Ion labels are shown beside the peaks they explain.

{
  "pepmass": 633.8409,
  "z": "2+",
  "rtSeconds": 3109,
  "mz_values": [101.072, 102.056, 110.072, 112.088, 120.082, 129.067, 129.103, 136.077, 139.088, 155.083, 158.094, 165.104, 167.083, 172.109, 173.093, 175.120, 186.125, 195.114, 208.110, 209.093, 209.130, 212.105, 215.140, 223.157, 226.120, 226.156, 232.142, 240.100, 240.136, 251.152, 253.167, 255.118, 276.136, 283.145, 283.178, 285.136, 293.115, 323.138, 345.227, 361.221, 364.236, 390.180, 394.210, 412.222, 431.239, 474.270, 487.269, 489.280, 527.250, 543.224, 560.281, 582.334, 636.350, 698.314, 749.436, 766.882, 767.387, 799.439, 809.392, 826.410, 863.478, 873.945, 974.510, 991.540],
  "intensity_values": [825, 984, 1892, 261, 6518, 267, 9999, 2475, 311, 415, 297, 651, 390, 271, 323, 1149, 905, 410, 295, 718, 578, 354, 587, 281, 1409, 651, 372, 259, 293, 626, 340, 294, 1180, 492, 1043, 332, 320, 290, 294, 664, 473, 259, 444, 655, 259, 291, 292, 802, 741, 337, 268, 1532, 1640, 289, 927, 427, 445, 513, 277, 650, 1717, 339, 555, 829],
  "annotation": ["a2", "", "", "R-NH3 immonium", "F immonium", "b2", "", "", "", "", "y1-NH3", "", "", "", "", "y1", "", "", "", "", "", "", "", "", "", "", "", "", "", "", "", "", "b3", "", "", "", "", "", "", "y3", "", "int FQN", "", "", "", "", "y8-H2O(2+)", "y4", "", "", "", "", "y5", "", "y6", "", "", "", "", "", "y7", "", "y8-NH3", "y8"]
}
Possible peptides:
1. GAFQNLFQSVR	90%
Chemical formula: C57H87N17O16
Calculated mass: 1265.6517 Da
Error: +12.3 ppm
Cleavages seen: 8 of 10
Precursor neutral mass: 1265.667 Da

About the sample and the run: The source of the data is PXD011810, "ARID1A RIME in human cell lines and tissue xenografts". The origin of the sample is Homo sapiens. The sample: treatment: BRG1 immunoprecipitation; extract: chromatin-bound proteins (RIME); method: Q Exactive HF, data-dependent MS2, label-free. Cleavage enzyme: trypsin. Fragmentation type: HCD.